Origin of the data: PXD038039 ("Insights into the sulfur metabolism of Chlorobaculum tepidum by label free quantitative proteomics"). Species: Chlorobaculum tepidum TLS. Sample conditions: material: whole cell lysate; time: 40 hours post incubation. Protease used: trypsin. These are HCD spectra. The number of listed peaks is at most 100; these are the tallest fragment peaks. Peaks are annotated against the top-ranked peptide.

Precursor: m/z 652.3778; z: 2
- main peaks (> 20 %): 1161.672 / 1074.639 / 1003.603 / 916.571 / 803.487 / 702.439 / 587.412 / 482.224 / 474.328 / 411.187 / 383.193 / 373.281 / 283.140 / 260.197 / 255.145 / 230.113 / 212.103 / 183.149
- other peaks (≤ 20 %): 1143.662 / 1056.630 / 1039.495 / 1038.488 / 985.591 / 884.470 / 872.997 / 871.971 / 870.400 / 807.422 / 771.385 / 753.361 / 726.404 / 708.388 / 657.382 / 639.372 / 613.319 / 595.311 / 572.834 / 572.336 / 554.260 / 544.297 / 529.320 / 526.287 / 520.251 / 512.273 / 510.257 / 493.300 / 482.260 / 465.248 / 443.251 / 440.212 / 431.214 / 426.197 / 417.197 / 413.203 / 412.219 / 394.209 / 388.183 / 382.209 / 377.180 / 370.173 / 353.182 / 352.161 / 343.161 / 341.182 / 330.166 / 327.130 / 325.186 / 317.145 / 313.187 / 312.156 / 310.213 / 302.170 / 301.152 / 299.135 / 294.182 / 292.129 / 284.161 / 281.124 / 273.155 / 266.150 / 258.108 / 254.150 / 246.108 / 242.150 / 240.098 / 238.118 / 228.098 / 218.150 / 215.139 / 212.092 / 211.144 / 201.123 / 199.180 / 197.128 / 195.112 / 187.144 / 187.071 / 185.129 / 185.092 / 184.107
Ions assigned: internal-LT-CO 187.144 | internal-LT-H2O 197.128 | internal-SL 201.123 | b3-H2O+ 212.103 | internal-LT 215.139 | internal-SAS-H2O 228.098 | b3+ 230.113 | internal-SAS 246.108 | y2+ 260.197 | a4+ 273.155 | b4-H2O+ 283.140 | internal-SLT-H2O 284.161 | b4+ 301.152 | internal-SLT 302.170 | internal-LTD-H2O 312.156 | internal-ASAS 317.145 | internal-LTD 330.166 | b5-H2O+ 370.173 | y3+ 373.281 | b5+ 388.183 | internal-SLTD 417.197 | internal-TDLT 431.214 | internal-LTDL 443.251 | y4+ 474.328 | y9-H2O++ 493.300 | y11-H2O++ 572.336 | y11-H2O++ isotope 572.834 | y5+ 587.412 | y6+ 702.439 | y7+ 803.487 | y8+ 916.571 | y9-H2O+ 985.591 | y9+ 1003.603 | y10-H2O+ 1056.630 | y10+ 1074.639 | y11-H2O+ 1143.662 | y11+ 1161.672
Likeliest peptide: AASASLTDLTLLK
ID confidence: high
Competing matches: none
Molecular formula: C57H102N14O20; Theoretical neutral mass: 1302.7395 Da; Explained intensity: 57%; Cleavages seen: 10 of 12; Protein: Sialic acid synthase (CT0825, Q8KE65); Organism: Chlorobaculum tepidum; Measured neutral mass: 1302.741 Da